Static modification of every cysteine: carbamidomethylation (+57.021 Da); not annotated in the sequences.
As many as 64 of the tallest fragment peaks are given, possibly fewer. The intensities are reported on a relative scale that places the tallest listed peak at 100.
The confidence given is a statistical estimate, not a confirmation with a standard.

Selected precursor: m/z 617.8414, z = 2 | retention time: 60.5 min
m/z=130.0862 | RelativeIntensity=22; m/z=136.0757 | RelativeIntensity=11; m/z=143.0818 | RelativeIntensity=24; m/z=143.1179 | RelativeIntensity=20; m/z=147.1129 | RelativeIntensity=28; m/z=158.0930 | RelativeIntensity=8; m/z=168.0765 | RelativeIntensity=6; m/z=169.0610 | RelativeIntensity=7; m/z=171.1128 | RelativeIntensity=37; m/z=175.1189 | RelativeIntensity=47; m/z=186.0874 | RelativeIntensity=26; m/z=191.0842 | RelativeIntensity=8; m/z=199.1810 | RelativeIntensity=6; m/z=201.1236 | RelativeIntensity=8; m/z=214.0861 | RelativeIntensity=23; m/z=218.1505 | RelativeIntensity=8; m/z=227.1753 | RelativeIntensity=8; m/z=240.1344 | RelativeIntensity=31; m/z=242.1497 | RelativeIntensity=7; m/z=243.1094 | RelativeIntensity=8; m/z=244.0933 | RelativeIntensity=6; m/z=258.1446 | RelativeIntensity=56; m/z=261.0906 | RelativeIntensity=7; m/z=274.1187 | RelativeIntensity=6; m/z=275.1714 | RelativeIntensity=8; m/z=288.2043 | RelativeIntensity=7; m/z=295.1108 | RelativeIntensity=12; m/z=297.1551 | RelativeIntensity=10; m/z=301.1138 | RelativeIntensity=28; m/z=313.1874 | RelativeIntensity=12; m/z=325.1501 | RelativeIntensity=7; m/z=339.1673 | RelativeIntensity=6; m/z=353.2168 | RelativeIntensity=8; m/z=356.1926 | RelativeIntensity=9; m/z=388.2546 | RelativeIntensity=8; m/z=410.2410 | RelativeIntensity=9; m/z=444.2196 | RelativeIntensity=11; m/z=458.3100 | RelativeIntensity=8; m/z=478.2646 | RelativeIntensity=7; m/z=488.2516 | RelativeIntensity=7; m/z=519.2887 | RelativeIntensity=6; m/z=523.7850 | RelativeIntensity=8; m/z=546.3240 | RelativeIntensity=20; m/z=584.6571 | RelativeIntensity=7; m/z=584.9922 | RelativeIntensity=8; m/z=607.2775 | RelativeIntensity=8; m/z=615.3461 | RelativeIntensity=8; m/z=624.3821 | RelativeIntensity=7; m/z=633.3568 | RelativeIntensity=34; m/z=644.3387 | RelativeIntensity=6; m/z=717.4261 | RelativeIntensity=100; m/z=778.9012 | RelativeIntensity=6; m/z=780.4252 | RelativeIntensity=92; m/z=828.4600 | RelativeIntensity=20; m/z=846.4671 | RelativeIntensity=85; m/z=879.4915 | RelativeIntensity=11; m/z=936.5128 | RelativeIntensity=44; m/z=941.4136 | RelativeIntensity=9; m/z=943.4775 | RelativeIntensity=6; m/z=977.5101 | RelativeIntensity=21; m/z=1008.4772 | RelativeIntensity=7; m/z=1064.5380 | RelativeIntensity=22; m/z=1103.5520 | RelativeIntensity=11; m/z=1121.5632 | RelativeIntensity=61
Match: LGQGVFSGTLQK
ID confidence: very high
Chemical formula: C55H91N15O17 | Error: -2.8 ppm | Share of listed intensity explained: 35% | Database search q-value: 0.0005 | From protein: Protein VACUOLELESS1 (KK1_025885, A0A151SC00) | Position in protein: 215-226 | Protein's organism: Cajanus cajan | Order not fixed by the main ion series: L1-G2, G8-T9
Explained peaks: 147.1129 y1, 275.1714 y2, 388.2546 y3, 546.3240 y5, 633.3568 y6, 780.4252 y7, 879.4915 y8, 936.5128 y9, 171.1128 b2, 356.1926 b4, 130.0862 y1-NH3, 258.1446 y2-NH3, 615.3461 y6-H2O, 523.7850 y10-H2O++, 339.1673 b4-NH3, 143.1179 a2, 243.1094 int. GQG
Likely also present: LGSMETGTGLIR/2 at m/z 617.83, with 175.1189 y1, 288.2043 y2, 458.3100 y4, 717.4261 y7, 846.4671 y8, 977.5101 y9, 1064.5380 y10, 1121.5632 y11

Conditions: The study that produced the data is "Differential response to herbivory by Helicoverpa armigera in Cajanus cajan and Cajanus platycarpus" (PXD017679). This one is from Cajanus cajan. The sample: material: leaf. The enzyme used for digestion was trypsin. MS/MS acquired on Q Exactive HF.